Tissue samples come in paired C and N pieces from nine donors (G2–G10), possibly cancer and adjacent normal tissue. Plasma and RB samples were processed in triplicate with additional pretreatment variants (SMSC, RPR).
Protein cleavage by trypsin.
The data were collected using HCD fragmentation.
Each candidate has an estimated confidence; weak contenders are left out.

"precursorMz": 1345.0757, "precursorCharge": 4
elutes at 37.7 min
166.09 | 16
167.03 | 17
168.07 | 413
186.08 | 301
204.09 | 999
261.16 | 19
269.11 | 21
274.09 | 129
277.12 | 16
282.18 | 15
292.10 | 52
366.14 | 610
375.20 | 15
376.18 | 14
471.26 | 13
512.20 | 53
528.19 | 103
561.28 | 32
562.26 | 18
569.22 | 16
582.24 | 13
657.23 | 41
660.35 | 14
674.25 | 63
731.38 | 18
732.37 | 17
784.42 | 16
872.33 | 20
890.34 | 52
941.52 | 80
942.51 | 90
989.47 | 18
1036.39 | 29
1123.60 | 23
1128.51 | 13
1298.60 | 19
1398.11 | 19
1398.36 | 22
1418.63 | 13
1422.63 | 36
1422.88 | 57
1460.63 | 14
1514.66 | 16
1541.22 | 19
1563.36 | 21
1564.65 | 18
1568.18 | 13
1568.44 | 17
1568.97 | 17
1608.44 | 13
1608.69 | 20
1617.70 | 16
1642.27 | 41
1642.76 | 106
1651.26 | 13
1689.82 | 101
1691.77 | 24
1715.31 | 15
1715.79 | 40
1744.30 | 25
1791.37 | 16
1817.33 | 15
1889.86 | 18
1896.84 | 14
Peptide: unassigned
Observed mass: 5376.274 Da